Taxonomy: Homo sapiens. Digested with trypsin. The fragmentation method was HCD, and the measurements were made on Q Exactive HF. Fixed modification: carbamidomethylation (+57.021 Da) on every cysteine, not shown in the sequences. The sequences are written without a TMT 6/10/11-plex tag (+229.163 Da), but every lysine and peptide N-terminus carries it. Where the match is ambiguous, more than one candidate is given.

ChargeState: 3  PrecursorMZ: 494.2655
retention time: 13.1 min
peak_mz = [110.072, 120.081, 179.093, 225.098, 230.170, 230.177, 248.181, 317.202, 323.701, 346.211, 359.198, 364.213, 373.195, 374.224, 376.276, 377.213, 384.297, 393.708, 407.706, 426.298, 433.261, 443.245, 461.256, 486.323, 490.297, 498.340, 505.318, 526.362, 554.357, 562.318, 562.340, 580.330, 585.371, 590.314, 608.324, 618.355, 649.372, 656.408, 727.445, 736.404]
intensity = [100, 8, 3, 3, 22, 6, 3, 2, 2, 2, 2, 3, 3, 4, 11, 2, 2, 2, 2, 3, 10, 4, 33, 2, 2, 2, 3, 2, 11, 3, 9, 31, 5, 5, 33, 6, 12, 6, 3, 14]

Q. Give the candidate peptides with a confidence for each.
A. SGSFHSSGEK
Posterior probability: 99%

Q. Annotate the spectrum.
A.
110.072	Imm-H
120.081	Imm-F
225.098	int. HS
230.170	whole tag
317.202	b1
373.195	b5++
374.224	b2
376.276	y1
407.706	b6-H2O++
433.261	a3
443.245	b3-H2O
461.256	b3
505.318	y2
562.340	y3
580.330	a4
590.314	b4-H2O
608.324	b4
649.372	y4
736.404	y5

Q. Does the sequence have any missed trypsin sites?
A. Zero.

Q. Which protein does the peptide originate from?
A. Pre-B-cell leukemia transcription factor-interacting protein 1 (PBXIP1, Q96AQ6), residues 545 to 554.

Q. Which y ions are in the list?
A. y1, y2, y3, y4 and y5.

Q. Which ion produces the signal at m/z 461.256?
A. The peak at m/z 461.256 belongs to b3, i.e. the first 3 residues (SGS), charge 1+.